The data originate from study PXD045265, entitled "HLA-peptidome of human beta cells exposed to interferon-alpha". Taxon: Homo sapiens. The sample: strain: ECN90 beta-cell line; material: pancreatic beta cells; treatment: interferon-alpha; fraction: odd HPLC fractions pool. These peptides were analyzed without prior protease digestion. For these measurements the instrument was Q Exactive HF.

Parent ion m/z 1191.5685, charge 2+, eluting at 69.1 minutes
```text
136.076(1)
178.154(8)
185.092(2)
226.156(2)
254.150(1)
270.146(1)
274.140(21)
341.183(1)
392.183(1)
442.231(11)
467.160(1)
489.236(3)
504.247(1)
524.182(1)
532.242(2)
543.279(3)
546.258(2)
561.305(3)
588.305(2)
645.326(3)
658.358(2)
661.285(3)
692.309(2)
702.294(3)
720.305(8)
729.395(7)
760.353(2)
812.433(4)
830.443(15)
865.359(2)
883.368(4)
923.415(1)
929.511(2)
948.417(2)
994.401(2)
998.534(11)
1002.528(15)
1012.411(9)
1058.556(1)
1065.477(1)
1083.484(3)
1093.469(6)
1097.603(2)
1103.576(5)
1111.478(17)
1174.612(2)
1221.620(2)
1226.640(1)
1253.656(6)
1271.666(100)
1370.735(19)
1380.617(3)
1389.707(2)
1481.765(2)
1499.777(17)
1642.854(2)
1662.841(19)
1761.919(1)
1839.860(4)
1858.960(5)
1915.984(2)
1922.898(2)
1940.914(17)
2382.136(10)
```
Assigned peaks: y3 +PSA (274.140), y5 +PA (442.231), y6 +T (543.279), y10 (1002.528), y11 +T (1103.576), y12 +A (1174.612), y13 +P (1271.666), y14 +V (1370.735), y15 +E (1499.777), y16 +Y (1662.841), y17 +V (1761.919), y18 +P (1858.960), y19 +G (1915.984), b4 (467.160), b5 +G (524.182), b7 +PV (720.305), b8 +Y (883.368), b9 +E (1012.411), b10 +V (1111.478), b13 +PAT (1380.617), b17 (1839.860), b18 +T (1940.914), y13-H2O (1253.656), y15-H2O (1481.765), b7-H2O (702.294), b8-H2O (865.359), b9-H2O (994.401), b10-H2O (1093.469), b18-H2O (1922.898), a7 (692.309), a10 (1083.484), p (2382.136), internal PS (185.092), internal PK (226.156), internal GPV (254.150), internal PAT (270.146), internal ATPA (341.183), internal VYE (392.183), internal PVYE (489.236), internal PKYAT (561.305), internal PVYEV (588.305), internal PATPKY (658.358), immonium Y (136.076)
Putative peptide: GMYDGPVYEVPATPKYATPAPSA (prob. 99%)
Monoisotopic mass: 2381.1249 Da
Share of listed intensity explained: 82%
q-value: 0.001
Protein: Dihydropyrimidinase-related protein 1 (CRMP1, Q14194)
Measured neutral mass: 2381.122 Da
Stretches of unproven order: G1-D4, P14-A17, P19-A20, P21-A23